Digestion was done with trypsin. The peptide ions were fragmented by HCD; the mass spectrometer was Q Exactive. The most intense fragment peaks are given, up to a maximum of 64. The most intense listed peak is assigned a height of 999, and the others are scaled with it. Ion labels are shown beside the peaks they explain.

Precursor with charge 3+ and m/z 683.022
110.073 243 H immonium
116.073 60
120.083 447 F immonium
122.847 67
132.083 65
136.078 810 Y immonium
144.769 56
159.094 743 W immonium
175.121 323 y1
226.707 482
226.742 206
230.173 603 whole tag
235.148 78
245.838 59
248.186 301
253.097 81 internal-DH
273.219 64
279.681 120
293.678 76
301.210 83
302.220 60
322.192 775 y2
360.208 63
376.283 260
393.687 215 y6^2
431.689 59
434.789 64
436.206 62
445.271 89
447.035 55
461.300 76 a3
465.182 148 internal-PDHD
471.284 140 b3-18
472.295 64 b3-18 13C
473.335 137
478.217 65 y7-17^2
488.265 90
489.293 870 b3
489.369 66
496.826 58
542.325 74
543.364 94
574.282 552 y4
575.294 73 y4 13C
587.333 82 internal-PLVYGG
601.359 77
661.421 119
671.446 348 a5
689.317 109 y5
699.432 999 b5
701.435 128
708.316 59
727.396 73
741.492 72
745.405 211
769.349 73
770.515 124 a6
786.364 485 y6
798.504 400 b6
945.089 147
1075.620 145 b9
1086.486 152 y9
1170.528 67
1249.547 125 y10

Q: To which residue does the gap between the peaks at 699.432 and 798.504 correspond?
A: Taking the difference yields 99.072, in agreement with valine (V), residue mass 99.068.

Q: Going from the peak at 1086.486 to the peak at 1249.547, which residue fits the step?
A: With a residue mass of 163.063, tyrosine (Y) matches the gap of 163.061.

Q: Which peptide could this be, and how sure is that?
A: (tmt)-TGTPLVYGGWPDHDFR
Estimated probability: 0.99

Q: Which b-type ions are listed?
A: b3, b5, b6 and b9.

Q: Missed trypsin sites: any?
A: No site was missed.

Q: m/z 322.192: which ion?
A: The signal at m/z 322.192 is annotated y2: the last 2 residues (FR), charge 1+.